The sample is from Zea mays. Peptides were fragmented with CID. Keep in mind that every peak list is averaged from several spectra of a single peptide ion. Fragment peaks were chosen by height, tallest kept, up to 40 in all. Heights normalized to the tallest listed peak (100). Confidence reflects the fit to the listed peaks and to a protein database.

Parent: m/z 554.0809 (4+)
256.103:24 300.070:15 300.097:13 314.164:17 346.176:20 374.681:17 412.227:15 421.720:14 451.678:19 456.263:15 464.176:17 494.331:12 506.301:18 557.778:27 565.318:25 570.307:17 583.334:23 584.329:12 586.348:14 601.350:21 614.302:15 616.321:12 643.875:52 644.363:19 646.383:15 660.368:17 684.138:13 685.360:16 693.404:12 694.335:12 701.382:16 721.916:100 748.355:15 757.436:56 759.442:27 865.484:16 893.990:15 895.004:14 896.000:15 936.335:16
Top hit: VILTSSVAGVYIRPDLLQLR
Confidence in the match: 90%
Other contenders: none
PTMs: none | Elemental formula: C101H173N27O28 | Calculated mass: 2212.2943 Da | Intensity explained: 35% | Bonds covered: 6 of 19
Peak annotations:
256.103 24 ?
300.070 15 ?
300.097 13 ?
314.164 17 ?
346.176 20 ?
374.681 17 ?
412.227 15 ?
421.720 14 ?
451.678 19 ?
456.263 15 ?
464.176 17 ?
494.331 12 ?
506.301 18 ?
557.778 27 ?
565.318 25 ?
570.307 17 ?
583.334 23 b6-H2O
584.329 12 b6-H2O M+1
586.348 14 ?
601.350 21 b6
614.302 15 ?
616.321 12 ?
643.875 52 y10²⁺
644.363 19 ?
646.383 15 ?
660.368 17 ?
684.138 13 ?
685.360 16 ?
693.404 12 y11²⁺
694.335 12 ?
701.382 16 ?
721.916 100 y12²⁺
748.355 15 ?
757.436 56 y6
759.442 27 ?
865.484 16 ?
893.990 15 y16²⁺
895.004 14 ?
896.000 15 ?
936.335 16 ?